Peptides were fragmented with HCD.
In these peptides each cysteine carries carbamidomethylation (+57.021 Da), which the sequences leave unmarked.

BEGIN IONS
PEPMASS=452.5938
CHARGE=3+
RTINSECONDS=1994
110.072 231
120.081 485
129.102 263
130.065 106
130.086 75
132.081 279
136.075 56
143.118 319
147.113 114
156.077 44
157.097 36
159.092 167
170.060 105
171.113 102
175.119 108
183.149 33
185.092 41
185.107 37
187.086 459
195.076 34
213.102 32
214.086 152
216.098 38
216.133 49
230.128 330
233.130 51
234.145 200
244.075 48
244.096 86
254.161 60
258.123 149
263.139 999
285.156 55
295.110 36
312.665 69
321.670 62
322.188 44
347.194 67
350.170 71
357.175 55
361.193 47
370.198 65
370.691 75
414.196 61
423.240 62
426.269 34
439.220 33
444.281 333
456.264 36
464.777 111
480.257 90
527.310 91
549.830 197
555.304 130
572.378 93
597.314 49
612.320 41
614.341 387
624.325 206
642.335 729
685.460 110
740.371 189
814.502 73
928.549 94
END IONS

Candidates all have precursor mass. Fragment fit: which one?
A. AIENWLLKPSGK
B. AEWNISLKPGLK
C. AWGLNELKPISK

AWGLNELKPISK, labeled C.

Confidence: firm, 99%
Annotated peaks: 129.102 y1-H2O | 130.086 y1-NH3 | 147.113 y1 | 159.092 Imm-W | 216.133 y2-H2O | 230.128 a2 | 234.145 y2 | 258.123 b2 | 285.156 GLN internal | 357.175 LNE internal | 414.196 GLNE internal | 426.269 y4-H2O | 444.281 y4 | 456.264 y8-NH3(2+) | 464.777 y8(2+) | 549.830 y10(2+) | 572.378 y5 | 685.460 y6 | 814.502 y7 | 928.549 y8